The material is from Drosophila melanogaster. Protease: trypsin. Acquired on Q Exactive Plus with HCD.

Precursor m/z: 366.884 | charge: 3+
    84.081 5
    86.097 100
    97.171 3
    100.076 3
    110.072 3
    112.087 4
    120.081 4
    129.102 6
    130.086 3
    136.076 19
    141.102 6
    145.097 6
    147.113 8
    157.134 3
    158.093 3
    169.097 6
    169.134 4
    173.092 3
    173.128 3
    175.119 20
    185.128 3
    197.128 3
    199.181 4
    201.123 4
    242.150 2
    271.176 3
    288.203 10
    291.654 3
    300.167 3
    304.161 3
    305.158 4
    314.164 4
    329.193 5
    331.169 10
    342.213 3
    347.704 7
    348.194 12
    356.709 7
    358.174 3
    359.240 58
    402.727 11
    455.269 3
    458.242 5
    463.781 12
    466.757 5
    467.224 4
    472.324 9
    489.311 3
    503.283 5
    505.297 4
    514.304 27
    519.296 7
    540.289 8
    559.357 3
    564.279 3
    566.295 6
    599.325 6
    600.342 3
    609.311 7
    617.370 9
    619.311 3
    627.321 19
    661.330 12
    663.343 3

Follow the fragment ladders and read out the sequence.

The precursor's neutral mass is 1097.630 Da, given m/z 366.884 and charge 3+.

y series read C-terminus first; origin at water plus a proton (19.018):
y1 175.119: +156.101 = R
y2 288.203: +113.084 = L/I
y3 359.240: +71.037 = A
y4 472.324: +113.084 = L/I
y5 559.357: +87.033 = S
From the end of the y ladder to the whole peptide (MH+): 539.28 = an open gap

b ladder from the N-terminus, baseline proton = 1.007:
b2 173.092: +172.085 = possibly A + T
b3 329.193: +156.101 = R
b5 540.289: +211.096 = possibly N + P
b6 627.321: +87.032 = S

Putting the steps together: (172.085 Da)R(211.096 Da)SLALR. This is not a full sequence. Mass does not tell L from I, so L stands for either.

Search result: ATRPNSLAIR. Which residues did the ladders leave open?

172.085 Da is AT, whose residues add up to 172.085.
211.096 Da is PN, whose residues add up to 211.096.
Peptide mass: 1097.631 Da (calculated).

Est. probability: 0.99
Ions assigned: 175.119 -> y1 | 288.203 -> y2 | 359.240 -> y3 | 472.324 -> y4 | 559.357 -> y5 | 463.781 -> y8²⁺ | 514.304 -> y9²⁺ | 173.092 -> b2 | 329.193 -> b3 | 540.289 -> b5 | 627.321 -> b6 | 314.164 -> b6²⁺ | 158.093 -> y1-NH3 | 271.176 -> y2-NH3 | 342.213 -> y3-NH3 | 455.269 -> y8-NH3²⁺ | 505.297 -> y9-H2O²⁺ | 609.311 -> b6-H2O | 305.158 -> b6-H2O²⁺ | 145.097 -> a2 | 599.325 -> a6 | 157.134 -> int(LA-CO) | 173.128 -> int(SL-CO) | 185.128 -> int(LA) | 201.123 -> int(SL) | 86.097 -> immonium L/I | 112.087 -> immonium R-NH3